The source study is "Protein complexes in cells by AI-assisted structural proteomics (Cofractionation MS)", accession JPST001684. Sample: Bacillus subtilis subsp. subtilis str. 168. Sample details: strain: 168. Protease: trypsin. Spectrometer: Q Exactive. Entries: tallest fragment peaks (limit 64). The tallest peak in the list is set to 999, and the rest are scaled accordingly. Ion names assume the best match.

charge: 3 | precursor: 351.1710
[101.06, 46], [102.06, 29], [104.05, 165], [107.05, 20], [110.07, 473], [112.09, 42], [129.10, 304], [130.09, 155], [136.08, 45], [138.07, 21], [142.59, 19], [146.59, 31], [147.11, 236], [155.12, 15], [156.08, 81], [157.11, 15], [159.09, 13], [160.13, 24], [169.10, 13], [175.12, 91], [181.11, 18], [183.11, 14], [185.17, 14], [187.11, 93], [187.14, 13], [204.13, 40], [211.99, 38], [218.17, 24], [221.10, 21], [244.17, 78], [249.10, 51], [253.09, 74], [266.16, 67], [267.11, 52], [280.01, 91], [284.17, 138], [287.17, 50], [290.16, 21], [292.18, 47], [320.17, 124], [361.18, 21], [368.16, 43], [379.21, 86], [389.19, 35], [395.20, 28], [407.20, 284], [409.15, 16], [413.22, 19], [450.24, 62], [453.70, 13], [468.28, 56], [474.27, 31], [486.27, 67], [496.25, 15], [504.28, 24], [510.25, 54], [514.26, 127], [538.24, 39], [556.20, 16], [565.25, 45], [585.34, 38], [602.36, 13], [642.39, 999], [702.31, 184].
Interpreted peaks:
mz,ion
147.11,y1
284.17,y2
142.59,y2^2
413.22,y3
514.26,y4
320.17,b2
407.20,b3
538.24,b4
129.10,y1-18
130.09,y1-17
266.16,y2-18
395.20,y3-18
496.25,y4-18
389.19,b3-18
292.18,a2
379.21,a3
510.25,a4
368.16,internal TEH
102.06,E immonium
104.05,M immonium
110.07,H immonium
112.09,R-17 immonium
136.08,Y immonium
Putative peptide: RYSMTEHK
Probability correct: 99%
PTMs: none
Formula: C44H70N14O14S
Calculated mass: 1050.4917 Da
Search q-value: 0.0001
Species: Bacillus subtilis
Observed mass: 1050.491 Da
Order not fixed by the main ion series: R1-Y2